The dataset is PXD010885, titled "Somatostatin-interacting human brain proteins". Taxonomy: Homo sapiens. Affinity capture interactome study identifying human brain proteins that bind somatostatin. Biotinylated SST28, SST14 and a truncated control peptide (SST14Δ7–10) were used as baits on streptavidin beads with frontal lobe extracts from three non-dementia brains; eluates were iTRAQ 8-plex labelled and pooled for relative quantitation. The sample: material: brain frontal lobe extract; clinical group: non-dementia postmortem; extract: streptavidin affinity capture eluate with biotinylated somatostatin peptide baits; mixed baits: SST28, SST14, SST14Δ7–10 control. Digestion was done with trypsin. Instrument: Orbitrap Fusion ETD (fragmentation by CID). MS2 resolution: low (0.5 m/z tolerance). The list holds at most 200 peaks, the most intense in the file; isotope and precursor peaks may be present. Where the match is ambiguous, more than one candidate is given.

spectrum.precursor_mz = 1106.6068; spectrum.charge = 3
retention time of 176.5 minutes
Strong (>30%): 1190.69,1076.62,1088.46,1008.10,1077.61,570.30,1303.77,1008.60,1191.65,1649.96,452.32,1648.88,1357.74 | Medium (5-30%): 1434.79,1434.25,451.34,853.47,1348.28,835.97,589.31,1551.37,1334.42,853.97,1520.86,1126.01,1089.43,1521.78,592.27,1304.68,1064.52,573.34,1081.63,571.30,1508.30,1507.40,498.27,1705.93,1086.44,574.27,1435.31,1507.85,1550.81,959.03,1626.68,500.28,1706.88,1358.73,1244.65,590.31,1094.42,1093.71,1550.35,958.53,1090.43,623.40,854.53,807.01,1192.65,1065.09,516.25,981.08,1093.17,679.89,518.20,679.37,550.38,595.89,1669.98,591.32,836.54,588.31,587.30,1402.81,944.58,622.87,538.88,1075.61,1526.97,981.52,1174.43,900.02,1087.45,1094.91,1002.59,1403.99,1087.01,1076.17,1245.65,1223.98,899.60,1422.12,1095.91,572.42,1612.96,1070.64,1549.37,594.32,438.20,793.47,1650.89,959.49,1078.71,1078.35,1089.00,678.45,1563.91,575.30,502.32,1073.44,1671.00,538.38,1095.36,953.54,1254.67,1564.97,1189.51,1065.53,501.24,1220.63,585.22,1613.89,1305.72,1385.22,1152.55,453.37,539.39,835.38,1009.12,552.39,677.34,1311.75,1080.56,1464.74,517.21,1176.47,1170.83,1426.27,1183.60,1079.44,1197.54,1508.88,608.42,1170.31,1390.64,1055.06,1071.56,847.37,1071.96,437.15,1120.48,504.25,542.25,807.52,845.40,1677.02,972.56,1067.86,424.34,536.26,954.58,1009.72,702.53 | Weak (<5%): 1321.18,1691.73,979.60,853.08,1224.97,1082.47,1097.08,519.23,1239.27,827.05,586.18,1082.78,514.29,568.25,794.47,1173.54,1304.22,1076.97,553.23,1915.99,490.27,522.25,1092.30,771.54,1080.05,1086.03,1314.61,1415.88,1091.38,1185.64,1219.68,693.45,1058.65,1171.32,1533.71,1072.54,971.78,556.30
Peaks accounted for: 451.34 y1+ +K(+304.21), 550.38 y2+ +V, 678.45 y3+ +Q, 793.47 y4+ +D, 979.60 y5+ +W, 1076.62 y6+ +P, 538.88 y6++, 1190.69 y7+ +N, 595.89 y7++, 1303.77 y8+ +L, 1402.81 y9+ +V, 1612.96 y11+ +PI, 807.01 y11++, 1669.98 y12+ +G, 835.97 y12++, 899.60 y13++ +Q, 981.08 y14++ +Y, 452.32 b1+ +(+304.21)-F, 677.34 b3+ +PQ, 953.54 b5+ +YL, 1081.63 b6+ +Q, 1244.65 b7+ +Y, 1357.74 b8+ +L, 1520.86 b9+ +Y, 1648.88 b10+ +Q, 1705.93 b11+ +G, 853.47 b11++, 1915.99 b13+ +PI, 958.53 b13++, 1008.10 b14++ +V, 1065.09 b15++ +L, 1058.65 y6-H2O+, 424.34 a1+, 1434.25 b21++ or y21++, 453.37 b1+ M+1, 794.47 y4+ M+1, 954.58 b5+ M+1, 1082.47 b6+ M+1, 1191.65 y7+ M+1, 1245.65 b7+ M+1, 1358.73 b8+ M+1, 1403.99 y9+ M+1, 1521.78 b9+ M+1, 1613.89 y11+ M+1, 1649.96 b10+ M+1, 1671.00 y12+ M+1, 1706.88 b11+ M+1
Candidates, best first:
* (+304.21)-FPQYLQYLYQGPIVLNPWDQVK(+304.21) [very strong]
Monoisotopic mass: 3316.8110 Da | Mass error: -3.7 ppm | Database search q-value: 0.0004 | Organism: Bos taurus